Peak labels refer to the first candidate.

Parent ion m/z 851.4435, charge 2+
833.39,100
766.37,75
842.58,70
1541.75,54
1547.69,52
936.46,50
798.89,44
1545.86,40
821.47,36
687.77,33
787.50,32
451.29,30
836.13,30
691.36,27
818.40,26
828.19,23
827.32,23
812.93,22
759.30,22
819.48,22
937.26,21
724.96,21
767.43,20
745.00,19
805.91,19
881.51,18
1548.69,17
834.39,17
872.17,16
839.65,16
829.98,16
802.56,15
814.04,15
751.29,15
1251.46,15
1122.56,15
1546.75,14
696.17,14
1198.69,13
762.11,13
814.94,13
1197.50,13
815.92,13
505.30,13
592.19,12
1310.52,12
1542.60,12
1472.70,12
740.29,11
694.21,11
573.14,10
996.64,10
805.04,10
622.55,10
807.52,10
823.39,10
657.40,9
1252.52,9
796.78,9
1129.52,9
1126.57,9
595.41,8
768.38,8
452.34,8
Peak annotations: 451.29 y1 | 766.37 y4 | 881.51 y5 | 996.64 y6 | 1197.50 y8 | 1310.52 y9 | 505.30 b2 | 592.19 b3 | 821.47 b5 | 936.46 b6 | 1122.56 b8 | 1251.46 b9 | 691.36 y3-H2O | 842.58 parent-H2O^2 | 452.34 y1 13C | 767.43 y4 13C | 937.26 b6 13C | 1252.52 b9 13C
Match: [TMTpro]-SISNDDGEEK[TMTpro] [99%]
Mods: a TMTpro tag on the N-terminus and a TMTpro tag on K10
Chemical formula: C58[13C]14H118N14[15N]4O28
Explained intensity: 33%
Cleavages seen: 8 of 9
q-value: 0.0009
From protein: Biorientation of chromosomes in cell division protein 1-like 1 (BOD1L1, Q8NFC6)
Order not shown by the fragments: G7-E8

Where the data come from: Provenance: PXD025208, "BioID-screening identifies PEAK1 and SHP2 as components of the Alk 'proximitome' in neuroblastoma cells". Organism: Homo sapiens. Experimental condition: strain: neuroblastoma cell line expressing inducible ALK-BirA*; material: cells; extract: streptavidin pull-down of biotinylated proteins. The digest was prepared with trypsin. Note that the data were acquired on Orbitrap Fusion Lumos with CID fragmentation. Fragment m/z values are accurate only to about 0.5.